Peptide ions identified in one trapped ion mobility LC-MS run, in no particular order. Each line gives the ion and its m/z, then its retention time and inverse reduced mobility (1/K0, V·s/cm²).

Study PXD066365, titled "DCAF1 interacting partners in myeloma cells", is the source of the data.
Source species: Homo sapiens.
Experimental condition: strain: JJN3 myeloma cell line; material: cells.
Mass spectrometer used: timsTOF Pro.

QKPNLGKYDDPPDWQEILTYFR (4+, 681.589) RT 104.1 min; 1/K0 = 0.946
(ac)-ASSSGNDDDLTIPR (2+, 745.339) RT 68.7 min; 1/K0 = 0.980
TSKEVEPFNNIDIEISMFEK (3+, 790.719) RT 101.3 min; 1/K0 = 0.908
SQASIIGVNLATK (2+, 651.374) RT 70.2 min; 1/K0 = 0.930
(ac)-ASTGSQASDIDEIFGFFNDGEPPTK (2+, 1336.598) RT 114.8 min; 1/K0 = 1.341
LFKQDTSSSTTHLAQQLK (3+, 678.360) RT 51.8 min; 1/K0 = 0.938
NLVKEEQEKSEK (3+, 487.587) RT 11.7 min; 1/K0 = 0.765
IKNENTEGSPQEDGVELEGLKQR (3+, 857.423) RT 52.9 min; 1/K0 = 1.033
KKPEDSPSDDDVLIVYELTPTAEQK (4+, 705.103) RT 88.2 min; 1/K0 = 0.913
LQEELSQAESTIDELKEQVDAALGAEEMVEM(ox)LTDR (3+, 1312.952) RT 118.4 min; 1/K0 = 1.168
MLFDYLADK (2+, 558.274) RT 89.8 min; 1/K0 = 0.874
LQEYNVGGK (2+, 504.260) RT 38.2 min; 1/K0 = 0.798
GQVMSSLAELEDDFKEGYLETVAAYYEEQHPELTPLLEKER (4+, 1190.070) RT 113.9 min; 1/K0 = 1.273
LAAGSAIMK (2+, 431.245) RT 42.4 min; 1/K0 = 0.762
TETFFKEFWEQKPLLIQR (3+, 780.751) RT 98.5 min; 1/K0 = 0.952
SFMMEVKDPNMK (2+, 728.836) RT 61.4 min; 1/K0 = 0.995
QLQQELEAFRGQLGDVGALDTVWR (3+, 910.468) RT 106.8 min; 1/K0 = 0.996
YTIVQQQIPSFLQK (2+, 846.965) RT 90.8 min; 1/K0 = 1.054
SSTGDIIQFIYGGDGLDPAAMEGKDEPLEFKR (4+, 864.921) RT 105.3 min; 1/K0 = 1.023
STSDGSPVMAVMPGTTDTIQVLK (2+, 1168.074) RT 96.0 min; 1/K0 = 1.252
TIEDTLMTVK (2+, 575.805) RT 72.4 min; 1/K0 = 0.861
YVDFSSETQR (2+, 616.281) RT 48.9 min; 1/K0 = 0.902
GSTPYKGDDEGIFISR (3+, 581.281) RT 60.3 min; 1/K0 = 0.783
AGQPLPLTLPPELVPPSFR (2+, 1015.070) RT 109.1 min; 1/K0 = 1.157
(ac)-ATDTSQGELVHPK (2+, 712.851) RT 45.6 min; 1/K0 = 1.003
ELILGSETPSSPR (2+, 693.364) RT 62.1 min; 1/K0 = 0.956
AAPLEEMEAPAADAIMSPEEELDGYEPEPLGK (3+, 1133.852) RT 107.1 min; 1/K0 = 1.079
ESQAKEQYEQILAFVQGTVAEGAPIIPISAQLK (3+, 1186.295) RT 114.7 min; 1/K0 = 1.138
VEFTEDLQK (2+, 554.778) RT 55.3 min; 1/K0 = 0.861
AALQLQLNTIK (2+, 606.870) RT 75.3 min; 1/K0 = 0.904
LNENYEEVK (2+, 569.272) RT 41.2 min; 1/K0 = 0.893
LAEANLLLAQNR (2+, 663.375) RT 71.0 min; 1/K0 = 0.934
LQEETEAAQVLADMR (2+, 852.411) RT 89.0 min; 1/K0 = 1.045
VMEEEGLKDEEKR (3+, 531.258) RT 35.3 min; 1/K0 = 0.792
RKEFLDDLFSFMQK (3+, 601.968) RT 101.1 min; 1/K0 = 0.834
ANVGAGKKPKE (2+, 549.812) RT 11.0 min; 1/K0 = 0.868
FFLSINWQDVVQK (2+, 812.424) RT 105.9 min; 1/K0 = 1.060
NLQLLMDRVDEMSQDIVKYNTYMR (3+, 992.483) RT 109.3 min; 1/K0 = 1.066
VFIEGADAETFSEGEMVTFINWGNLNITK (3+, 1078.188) RT 114.8 min; 1/K0 = 1.207
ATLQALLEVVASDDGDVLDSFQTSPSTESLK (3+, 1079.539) RT 117.4 min; 1/K0 = 1.137
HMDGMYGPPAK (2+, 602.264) RT 38.6 min; 1/K0 = 0.873
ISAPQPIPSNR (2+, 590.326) RT 49.0 min; 1/K0 = 0.856
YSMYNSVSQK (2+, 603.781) RT 43.2 min; 1/K0 = 0.891
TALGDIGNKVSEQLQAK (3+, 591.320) RT 77.5 min; 1/K0 = 0.861
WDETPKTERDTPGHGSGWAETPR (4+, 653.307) RT 48.7 min; 1/K0 = 0.907
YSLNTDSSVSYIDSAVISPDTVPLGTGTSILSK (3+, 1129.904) RT 107.1 min; 1/K0 = 1.112
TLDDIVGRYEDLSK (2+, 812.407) RT 84.4 min; 1/K0 = 1.072
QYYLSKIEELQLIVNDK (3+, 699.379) RT 96.4 min; 1/K0 = 0.942
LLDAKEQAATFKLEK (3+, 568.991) RT 58.5 min; 1/K0 = 0.879
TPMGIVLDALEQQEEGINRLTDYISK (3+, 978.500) RT 115.5 min; 1/K0 = 1.036
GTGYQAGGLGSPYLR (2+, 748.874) RT 67.1 min; 1/K0 = 0.969
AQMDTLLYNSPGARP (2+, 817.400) RT 72.7 min; 1/K0 = 1.023
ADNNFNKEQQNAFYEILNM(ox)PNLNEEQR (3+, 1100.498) RT 93.0 min; 1/K0 = 1.043
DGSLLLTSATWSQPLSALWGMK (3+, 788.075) RT 116.6 min; 1/K0 = 1.031
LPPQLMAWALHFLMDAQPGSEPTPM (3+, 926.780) RT 118.9 min; 1/K0 = 0.977
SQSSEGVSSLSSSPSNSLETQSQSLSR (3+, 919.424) RT 68.5 min; 1/K0 = 0.984
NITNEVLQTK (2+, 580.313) RT 54.1 min; 1/K0 = 0.882
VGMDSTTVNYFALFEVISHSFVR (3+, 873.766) RT 117.8 min; 1/K0 = 1.082
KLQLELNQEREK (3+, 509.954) RT 41.1 min; 1/K0 = 0.767
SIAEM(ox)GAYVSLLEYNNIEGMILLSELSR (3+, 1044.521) RT 118.6 min; 1/K0 = 1.066
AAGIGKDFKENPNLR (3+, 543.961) RT 44.2 min; 1/K0 = 0.848
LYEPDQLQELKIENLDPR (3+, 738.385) RT 90.9 min; 1/K0 = 0.911
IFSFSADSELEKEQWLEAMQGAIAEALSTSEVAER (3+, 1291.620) RT 117.6 min; 1/K0 = 1.150
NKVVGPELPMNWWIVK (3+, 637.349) RT 99.7 min; 1/K0 = 0.823
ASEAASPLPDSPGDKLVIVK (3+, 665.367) RT 74.1 min; 1/K0 = 0.878
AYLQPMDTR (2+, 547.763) RT 50.0 min; 1/K0 = 0.860
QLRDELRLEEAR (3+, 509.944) RT 50.6 min; 1/K0 = 0.813
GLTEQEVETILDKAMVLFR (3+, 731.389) RT 115.8 min; 1/K0 = 0.894
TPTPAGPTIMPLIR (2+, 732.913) RT 86.7 min; 1/K0 = 0.957